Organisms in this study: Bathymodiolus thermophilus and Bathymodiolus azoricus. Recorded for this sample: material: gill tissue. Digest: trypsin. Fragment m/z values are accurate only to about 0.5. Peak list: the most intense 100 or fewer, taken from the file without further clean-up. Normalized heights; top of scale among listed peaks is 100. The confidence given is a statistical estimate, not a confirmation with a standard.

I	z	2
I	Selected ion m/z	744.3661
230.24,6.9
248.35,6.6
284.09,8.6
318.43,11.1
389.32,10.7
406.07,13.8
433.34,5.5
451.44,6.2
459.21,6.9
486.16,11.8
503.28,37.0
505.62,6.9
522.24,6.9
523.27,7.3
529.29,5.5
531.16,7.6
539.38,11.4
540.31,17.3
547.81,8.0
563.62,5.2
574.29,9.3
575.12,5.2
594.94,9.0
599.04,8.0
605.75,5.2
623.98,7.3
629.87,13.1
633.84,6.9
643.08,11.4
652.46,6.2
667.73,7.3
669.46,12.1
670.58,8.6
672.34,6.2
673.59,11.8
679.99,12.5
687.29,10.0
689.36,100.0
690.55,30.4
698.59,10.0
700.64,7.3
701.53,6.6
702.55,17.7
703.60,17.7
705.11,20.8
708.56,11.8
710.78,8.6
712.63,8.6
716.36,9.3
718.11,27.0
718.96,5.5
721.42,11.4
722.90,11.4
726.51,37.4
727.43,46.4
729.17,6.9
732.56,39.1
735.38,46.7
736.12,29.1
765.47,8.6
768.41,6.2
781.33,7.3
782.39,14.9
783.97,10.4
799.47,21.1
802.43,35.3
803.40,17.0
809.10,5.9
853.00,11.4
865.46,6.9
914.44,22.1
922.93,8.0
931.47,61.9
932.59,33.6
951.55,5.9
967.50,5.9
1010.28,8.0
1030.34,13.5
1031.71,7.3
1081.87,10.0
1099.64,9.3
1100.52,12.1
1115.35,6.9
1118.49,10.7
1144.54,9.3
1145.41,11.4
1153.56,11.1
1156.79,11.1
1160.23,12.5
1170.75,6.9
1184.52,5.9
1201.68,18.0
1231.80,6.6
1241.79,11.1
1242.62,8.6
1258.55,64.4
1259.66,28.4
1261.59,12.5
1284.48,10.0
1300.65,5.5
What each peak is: y4 at 389.32 | y5 +N at 503.28 | y6 +W at 689.36 | y7 +I at 802.43 | y8 +E at 931.47 | y10 +NV at 1144.54 | y11 +G at 1201.68 | y12 +G at 1258.55 | y12++ at 629.87 | b2 +TQ at 230.24 | b8 at 799.47 | b10 +WN at 1099.64 | b12 +AN at 1284.48 | y6-NH3 at 672.34 | y8-NH3 at 914.44 | y11-NH3 at 1184.52 | b6-NH3 at 540.31 | b8-H2O at 781.33 | b8-NH3 at 782.39 | b9-H2O at 967.50 | b11-NH3 at 1153.56 | a6 at 529.29 | precursor-H2O++ at 735.38 | y6 iso1 at 690.55 | y7 iso1 at 803.40 | y8 iso1 at 932.59 | y12 iso1 at 1259.66
Suggested sequence: TQGGNVEIWNANGK 0.99
Mods: none
Error: +0.8 ppm
Bond coverage: 9 of 13
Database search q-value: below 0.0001